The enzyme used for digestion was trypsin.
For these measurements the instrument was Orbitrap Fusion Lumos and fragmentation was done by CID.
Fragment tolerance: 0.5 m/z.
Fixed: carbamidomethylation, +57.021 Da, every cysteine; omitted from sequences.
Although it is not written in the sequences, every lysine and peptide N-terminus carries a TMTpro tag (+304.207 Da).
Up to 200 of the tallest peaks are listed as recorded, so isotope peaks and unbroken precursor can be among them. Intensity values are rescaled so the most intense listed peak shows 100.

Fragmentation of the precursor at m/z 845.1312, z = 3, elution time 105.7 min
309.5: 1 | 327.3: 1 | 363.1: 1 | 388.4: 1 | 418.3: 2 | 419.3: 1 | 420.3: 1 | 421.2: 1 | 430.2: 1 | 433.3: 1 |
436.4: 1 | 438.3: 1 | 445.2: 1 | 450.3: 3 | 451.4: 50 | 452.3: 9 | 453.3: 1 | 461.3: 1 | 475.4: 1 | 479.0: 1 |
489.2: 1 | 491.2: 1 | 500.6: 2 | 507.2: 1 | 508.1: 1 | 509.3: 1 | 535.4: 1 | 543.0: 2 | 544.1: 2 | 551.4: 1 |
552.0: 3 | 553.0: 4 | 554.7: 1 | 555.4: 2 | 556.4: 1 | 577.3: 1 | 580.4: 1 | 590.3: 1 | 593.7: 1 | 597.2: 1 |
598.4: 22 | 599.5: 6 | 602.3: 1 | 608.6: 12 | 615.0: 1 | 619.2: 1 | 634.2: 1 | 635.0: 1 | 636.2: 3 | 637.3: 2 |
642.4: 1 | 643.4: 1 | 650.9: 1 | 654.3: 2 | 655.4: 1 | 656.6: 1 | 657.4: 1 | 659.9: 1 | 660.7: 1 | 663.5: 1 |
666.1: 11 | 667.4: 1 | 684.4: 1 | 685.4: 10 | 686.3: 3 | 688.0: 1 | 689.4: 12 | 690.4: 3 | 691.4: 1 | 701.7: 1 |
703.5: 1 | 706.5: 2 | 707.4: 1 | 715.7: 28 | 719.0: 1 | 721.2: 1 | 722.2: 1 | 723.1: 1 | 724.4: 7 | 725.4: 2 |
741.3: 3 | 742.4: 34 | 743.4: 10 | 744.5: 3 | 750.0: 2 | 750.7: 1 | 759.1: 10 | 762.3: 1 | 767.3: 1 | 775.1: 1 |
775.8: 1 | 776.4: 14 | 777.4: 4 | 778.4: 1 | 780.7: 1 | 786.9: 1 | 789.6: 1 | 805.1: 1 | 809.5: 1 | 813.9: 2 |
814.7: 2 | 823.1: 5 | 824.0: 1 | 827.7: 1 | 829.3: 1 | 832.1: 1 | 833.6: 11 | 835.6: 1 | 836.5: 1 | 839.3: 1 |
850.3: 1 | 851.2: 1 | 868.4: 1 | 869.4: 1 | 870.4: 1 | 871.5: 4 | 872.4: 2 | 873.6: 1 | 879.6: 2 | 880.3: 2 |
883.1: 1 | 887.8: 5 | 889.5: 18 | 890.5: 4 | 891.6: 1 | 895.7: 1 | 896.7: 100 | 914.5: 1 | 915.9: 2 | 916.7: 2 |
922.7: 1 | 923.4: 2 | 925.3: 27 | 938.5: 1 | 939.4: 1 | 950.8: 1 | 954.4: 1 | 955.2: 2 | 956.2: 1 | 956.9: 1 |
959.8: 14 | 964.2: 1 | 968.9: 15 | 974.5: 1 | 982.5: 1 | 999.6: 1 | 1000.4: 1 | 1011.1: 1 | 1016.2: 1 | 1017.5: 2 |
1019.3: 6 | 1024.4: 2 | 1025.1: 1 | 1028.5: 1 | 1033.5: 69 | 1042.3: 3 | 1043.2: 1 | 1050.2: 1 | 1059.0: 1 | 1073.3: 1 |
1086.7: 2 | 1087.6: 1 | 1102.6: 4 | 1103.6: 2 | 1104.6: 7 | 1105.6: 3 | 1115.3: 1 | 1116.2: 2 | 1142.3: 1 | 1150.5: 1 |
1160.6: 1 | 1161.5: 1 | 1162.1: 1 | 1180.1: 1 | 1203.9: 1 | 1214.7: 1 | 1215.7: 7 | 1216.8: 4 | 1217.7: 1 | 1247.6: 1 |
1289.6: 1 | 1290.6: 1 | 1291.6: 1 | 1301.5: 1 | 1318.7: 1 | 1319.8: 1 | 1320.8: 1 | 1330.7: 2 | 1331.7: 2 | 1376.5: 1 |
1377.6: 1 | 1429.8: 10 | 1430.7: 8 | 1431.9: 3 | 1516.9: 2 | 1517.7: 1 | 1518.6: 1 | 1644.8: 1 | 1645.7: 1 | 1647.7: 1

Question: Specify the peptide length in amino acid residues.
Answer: 18 residues long.

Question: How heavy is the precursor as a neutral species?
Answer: Taking the proton mass 1.00728 off the m/z and then multiplying by 3 gives 2532.372 Da.

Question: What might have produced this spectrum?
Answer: {"LGDVSPTQIDVSQFGSFK": "confident"}

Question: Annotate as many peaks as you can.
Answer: y1 +K (451.4), y2 +F (598.4), y3 +S (685.4), y4 +G (742.4), y5 +F (889.5), y7 +SQ (1104.6), y7(2+) (553.0), y13(2+) (879.6), b4 (689.4), b5 +S (776.4), b8 +PTQ (1102.6), b9 +I (1215.7), b9(2+) (608.6), b10 +D (1330.7), b10(2+) (666.1), b11 +V (1429.8), b11(2+) (715.7), b12 +S (1516.9), b12(2+) (759.1), b13(2+) +Q (823.1), b14(2+) +F (896.7), b15(2+) +G (925.3), b16(2+) +S (968.9), b17(2+) +F (1042.3), y4-H2O (724.4), y5-H2O (871.5), b12-H2O(2+) (750.0), b13-H2O(2+) (813.9), b16-H2O(2+) (959.8), b17-H2O(2+) (1033.5), y1 13C (452.3), y2 13C (599.5), y3 13C (686.3), b4 13C (690.4), y4-H2O 13C (725.4), y4 13C (743.4), b5 13C (777.4), y5-H2O 13C (872.4), y5 13C (890.5), b8 13C (1103.6), y7 13C (1105.6), b9 13C (1216.8), b10 13C (1331.7), b11 13C (1430.7), b12 13C (1517.7)

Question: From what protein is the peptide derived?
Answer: Microtubule-associated protein 1B (MAP1B, P46821), residues 1497 to 1514.